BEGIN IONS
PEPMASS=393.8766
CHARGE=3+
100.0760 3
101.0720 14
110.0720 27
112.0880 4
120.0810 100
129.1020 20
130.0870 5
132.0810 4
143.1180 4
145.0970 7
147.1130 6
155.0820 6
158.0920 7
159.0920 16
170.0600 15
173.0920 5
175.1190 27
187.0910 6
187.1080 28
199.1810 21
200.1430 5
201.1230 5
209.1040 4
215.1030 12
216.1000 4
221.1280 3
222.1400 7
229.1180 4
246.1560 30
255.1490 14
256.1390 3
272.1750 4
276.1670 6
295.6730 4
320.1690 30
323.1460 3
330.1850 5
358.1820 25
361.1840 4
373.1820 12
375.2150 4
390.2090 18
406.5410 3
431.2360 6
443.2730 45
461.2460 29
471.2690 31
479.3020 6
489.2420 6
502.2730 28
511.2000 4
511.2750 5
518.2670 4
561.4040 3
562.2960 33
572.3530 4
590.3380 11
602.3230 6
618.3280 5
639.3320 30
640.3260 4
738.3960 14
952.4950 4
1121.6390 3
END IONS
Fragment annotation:
y1 +R 175.1190
y2 +T 276.1670
y3 +N 390.2090
y4 +A 461.2460
y5 +T 562.2960
b4 358.1820
b5 +I 471.2690
b6 +F 618.3280
y1-NH3 158.0920
y3-NH3 373.1820
a5 443.2730
a6 590.3380
Imm-R-NH3 112.0880
Imm-F 120.0810
Rank 1: GRGSIFTANTR
Confidence in the match: 0.90
Modifications: none | Elemental formula: C49H82N18O16 | Monoisotopic mass: 1178.6156 Da | Error: -6.5 ppm | Explained intensity: 43% | Backbone bonds with an ion: 7 of 10 | Source protein: 60S ribosomal protein L2 (NCU00413, Q7RVQ9) | Neutral mass: 1178.608 Da

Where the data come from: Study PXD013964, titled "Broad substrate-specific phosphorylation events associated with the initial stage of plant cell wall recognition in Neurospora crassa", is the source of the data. Sample organism: Neurospora crassa. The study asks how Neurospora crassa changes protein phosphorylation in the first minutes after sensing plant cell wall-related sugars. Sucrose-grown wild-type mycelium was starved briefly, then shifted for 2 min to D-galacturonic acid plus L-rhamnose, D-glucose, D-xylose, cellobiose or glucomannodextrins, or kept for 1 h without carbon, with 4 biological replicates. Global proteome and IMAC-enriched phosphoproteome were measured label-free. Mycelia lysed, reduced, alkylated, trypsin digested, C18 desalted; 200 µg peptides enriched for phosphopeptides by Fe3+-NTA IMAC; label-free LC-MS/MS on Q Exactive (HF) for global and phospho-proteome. Peptides were generated by digestion with trypsin.